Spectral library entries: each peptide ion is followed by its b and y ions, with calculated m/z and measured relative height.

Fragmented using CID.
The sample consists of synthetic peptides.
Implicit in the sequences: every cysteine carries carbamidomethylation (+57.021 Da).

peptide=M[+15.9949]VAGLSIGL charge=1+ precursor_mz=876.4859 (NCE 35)
318.148: 3.5 "b3"
375.170: 3.5 "b4"
389.239: 3.5 "y4"
488.254: 43.8 "b5"
502.324: 1.8 "y5"
559.345: 15.8 "y6"
575.286: 36.8 "b6"
630.382: 29.8 "y7"
688.370: 100.0 "b7"
729.451: 5.3 "y8"
745.391: 82.5 "b8"

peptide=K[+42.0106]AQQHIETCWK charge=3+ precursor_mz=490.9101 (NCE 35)
147.113: 3.0 "y1"
242.150: 26.0 "b2"
297.639: 2.0 "y4^2"
318.167: 34.0 "b5^2"
333.192: 6.0 "y2"
362.160: 5.0 "y5^2"
370.208: 14.0 "b3"
374.709: 19.0 "b6^2"
418.702: 20.0 "y6^2"
439.230: 19.0 "b7^2"
498.267: 8.0 "b4"
551.261: 10.0 "y8^2"
594.270: 35.0 "y4"
615.290: 42.0 "y9^2"
635.326: 37.0 "b5"
650.809: 100.0 "y10^2"
662.809: 6.0 "b10^2"
723.313: 76.0 "y5"
748.410: 2.0 "b6"
836.397: 29.0 "y6"
877.453: 2.0 "b7"
973.456: 5.0 "y7"
1101.515: 1.0 "y8"
1138.531: 4.0 "b9"

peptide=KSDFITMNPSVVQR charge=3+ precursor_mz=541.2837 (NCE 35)
175.119: 3.0 "y1"
201.627: 2.0 "y3^2"
216.134: 1.0 "b2"
251.161: 2.0 "y4^2"
296.160: 4.0 "b5^2"
303.178: 9.0 "y2"
343.203: 100.0 "y6^2"
346.684: 8.0 "b6^2"
400.225: 30.0 "y7^2"
402.246: 54.0 "y3"
412.205: 3.0 "b7^2"
465.745: 6.0 "y8^2"
469.226: 41.0 "b8^2"
478.230: 4.0 "b4"
501.314: 41.0 "y4"
516.269: 24.0 "y9^2"
517.752: 9.0 "b9^2"
561.268: 19.0 "b10^2"
572.811: 3.0 "y10^2"
588.346: 26.0 "y5"
591.314: 28.0 "b5"
610.803: 22.0 "b11^2"
646.345: 2.0 "y11^2"
660.337: 11.0 "b12^2"
685.399: 66.0 "y6"
692.361: 24.0 "b6"
724.366: 8.0 "b13^2"
747.375: 5.0 "y13^2"
799.442: 15.0 "y7"
823.402: 23.0 "b7"
937.445: 33.0 "b8"

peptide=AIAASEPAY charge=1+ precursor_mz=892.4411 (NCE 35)
327.203: 3.0 "b4"
350.171: 30.0 "y3"
414.235: 2.0 "b5"
479.214: 9.0 "y4"
543.277: 100.0 "b6"
566.246: 5.0 "y5"
637.283: 9.0 "y6"
640.330: 6.0 "b7"
708.320: 20.0 "y7"
711.367: 43.0 "b8"

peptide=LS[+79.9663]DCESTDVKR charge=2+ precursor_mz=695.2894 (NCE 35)
303.214: 6.0 "y2"
396.117: 2.0 "b3"
402.282: 50.0 "y3"
497.735: 100.0 "y8^2"
517.309: 8.0 "y4"
555.248: 61.0 "y9^2"
608.234: 2.0 "b10^2"
618.357: 8.0 "y5"
638.747: 46.0 "y10^2"
685.190: 7.0 "b5"
705.389: 22.0 "y6"
834.432: 8.0 "y7"
873.270: 3.0 "b7"
988.297: 12.0 "b8"
994.462: 11.0 "y8"
1087.365: 2.0 "b9"
1109.489: 2.0 "y9"
1215.460: 3.0 "b10"

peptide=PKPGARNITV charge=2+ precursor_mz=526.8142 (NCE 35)
226.155: 26.0 "b2"
414.240: 22.0 "y8^2"
417.751: 6.0 "b8^2"
468.275: 15.0 "b9^2"
478.288: 5.0 "y9^2"
730.421: 2.0 "y7"
827.473: 100.0 "y8"

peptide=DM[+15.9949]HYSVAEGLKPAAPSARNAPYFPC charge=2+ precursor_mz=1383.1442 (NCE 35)
749.292: 9.1 "b6"
820.329: 9.1 "b7"
949.372: 27.3 "b8"
1006.393: 18.2 "b9"
1102.052: 9.1 "y21^2"
1119.478: 54.5 "b10"
1172.063: 18.2 "b22^2"
1183.583: 54.5 "y22^2"
1245.597: 72.7 "b23^2"
1247.573: 45.5 "b11"
1252.113: 45.5 "y23^2"
1279.589: 100.0 "y11"
1294.124: 90.9 "b24^2"
1325.631: 72.7 "y24^2"

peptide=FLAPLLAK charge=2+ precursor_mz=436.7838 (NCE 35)
261.160: 45.0 "b2"
332.197: 11.0 "b3"
541.371: 23.0 "y5"
542.334: 6.0 "b5"
612.408: 100.0 "y6"
725.492: 4.0 "y7"
726.455: 3.0 "b7"

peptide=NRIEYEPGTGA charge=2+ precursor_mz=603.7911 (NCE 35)
248.124: 2.0 "y3"
271.151: 2.0 "b2"
305.146: 2.0 "y4"
384.235: 8.0 "b3"
402.198: 75.0 "y5"
403.196: 13.0 "b6^2"
451.722: 1.0 "b7^2"
480.233: 2.0 "b8^2"
513.278: 11.0 "b4"
531.241: 49.0 "y6"
546.770: 6.0 "y10^2"
559.267: 25.0 "b10^2"
676.341: 16.0 "b5"
694.304: 5.0 "y7"
805.384: 100.0 "b6"
823.347: 2.0 "y8"
902.437: 2.0 "b7"
936.431: 4.0 "y9"
959.458: 3.0 "b8"
1060.506: 7.0 "b9"

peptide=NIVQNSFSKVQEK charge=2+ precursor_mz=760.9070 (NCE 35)
228.134: 9.5 "b2"
276.155: 7.9 "y2"
327.203: 17.5 "b3"
404.214: 9.5 "y3"
455.261: 3.2 "b4"
503.282: 17.5 "y4"
509.769: 3.2 "b9^2"
533.780: 3.2 "y9^2"
559.304: 1.6 "b10^2"
569.304: 3.2 "b5"
597.809: 7.9 "y10^2"
623.333: 1.6 "b11^2"
631.377: 9.5 "y5"
647.344: 100.0 "y11^2"
656.336: 11.1 "b6"
687.854: 4.8 "b12^2"
703.886: 9.5 "y12^2"
718.409: 23.8 "y6"
803.405: 27.0 "b7"
865.478: 15.9 "y7"
890.437: 3.2 "b8"
952.510: 25.4 "y8"
1018.532: 9.5 "b9"
1066.553: 41.3 "y9"
1117.600: 22.2 "b10"
1194.611: 30.2 "y10"
1245.659: 11.1 "b11"
1293.680: 23.8 "y11"
1374.701: 7.9 "b12"

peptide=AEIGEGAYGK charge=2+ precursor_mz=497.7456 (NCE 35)
201.087: 55.0 "b2"
204.134: 8.0 "y2"
312.653: 2.0 "y6^2"
314.171: 21.0 "b3"
341.164: 2.0 "y7^2"
367.198: 14.0 "y3"
371.193: 6.0 "b4"
397.706: 39.0 "y8^2"
438.235: 3.0 "y4"
462.227: 5.0 "y9^2"
557.257: 1.0 "b6"
624.299: 14.0 "y6"
628.294: 5.0 "b7"
681.320: 94.0 "y7"
791.357: 8.0 "b8"
794.404: 100.0 "y8"
848.378: 3.0 "b9"

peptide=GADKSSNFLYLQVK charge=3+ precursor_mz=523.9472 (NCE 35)
244.093: 4.0 "b3"
246.181: 6.0 "y2"
273.630: 2.0 "b6^2"
325.697: 21.0 "y5^2"
330.651: 4.0 "b7^2"
372.188: 2.0 "b4"
374.240: 19.0 "y3"
382.239: 27.0 "y6^2"
404.185: 10.0 "b8^2"
455.773: 16.0 "y7^2"
459.220: 2.0 "b5"
460.727: 52.0 "b9^2"
487.324: 53.0 "y4"
542.259: 16.0 "b10^2"
546.252: 2.0 "b6"
556.311: 1.0 "y9^2"
598.801: 9.0 "b11^2"
599.827: 9.0 "y10^2"
650.387: 100.0 "y5"
660.295: 9.0 "b7"
662.830: 13.0 "b12^2"
663.874: 8.0 "y11^2"
712.364: 19.0 "b13^2"
721.388: 43.0 "y12^2"
756.906: 1.0 "y13^2"
763.471: 22.0 "y6"
807.363: 19.0 "b8"
910.540: 1.0 "y7"
920.447: 9.0 "b9"
1083.510: 1.0 "b10"

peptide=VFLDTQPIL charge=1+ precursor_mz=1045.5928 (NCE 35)
342.239: 5.0 "y3"
360.228: 2.0 "b3"
470.297: 6.0 "y4"
475.255: 10.0 "b4"
571.345: 4.0 "y5"
576.303: 4.0 "b5"
686.372: 36.0 "y6"
704.361: 100.0 "b6"
799.456: 9.0 "y7"
801.414: 5.0 "b7"
914.498: 22.0 "b8"

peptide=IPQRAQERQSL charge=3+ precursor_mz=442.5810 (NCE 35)
211.144: 1.0 "b2"
494.270: 1.0 "y8^2"
554.305: 2.0 "b9^2"
558.299: 17.0 "y9^2"
597.821: 4.0 "b10^2"
606.826: 100.0 "y10^2"